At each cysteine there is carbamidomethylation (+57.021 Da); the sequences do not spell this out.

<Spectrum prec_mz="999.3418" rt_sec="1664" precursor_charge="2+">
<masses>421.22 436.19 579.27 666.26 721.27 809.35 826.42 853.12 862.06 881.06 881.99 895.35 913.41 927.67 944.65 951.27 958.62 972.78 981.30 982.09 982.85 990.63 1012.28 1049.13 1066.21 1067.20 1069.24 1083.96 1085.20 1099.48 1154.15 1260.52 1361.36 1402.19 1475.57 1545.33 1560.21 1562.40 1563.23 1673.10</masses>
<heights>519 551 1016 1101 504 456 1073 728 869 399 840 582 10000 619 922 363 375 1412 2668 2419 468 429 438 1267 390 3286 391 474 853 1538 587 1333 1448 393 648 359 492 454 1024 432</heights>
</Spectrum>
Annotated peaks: [(421.22, "y3"), (579.27, "y5"), (666.26, "y6"), (826.42, "y7"), (913.41, "y8"), (1099.48, "y10"), (1475.57, "y13"), (862.06, "y15²⁺"), (436.19, "b3"), (1085.20, "b9"), (809.35, "y7-NH3"), (895.35, "y8-H2O"), (721.27, "b6-H2O")]
Rank 1: CDCSN[+0.9840]TCSVSCSGTNCK
How sure: 0.80

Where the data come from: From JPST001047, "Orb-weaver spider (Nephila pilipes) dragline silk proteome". Organism: Nephila pilipes. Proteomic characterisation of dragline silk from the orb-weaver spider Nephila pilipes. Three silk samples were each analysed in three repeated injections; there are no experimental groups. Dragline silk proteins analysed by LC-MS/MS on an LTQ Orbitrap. The sample: material: dragline silk. Peptides were produced with trypsin as the protease. Instrument for these spectra: LTQ Orbitrap. The fragment scans are low resolution (about ±0.5 m/z).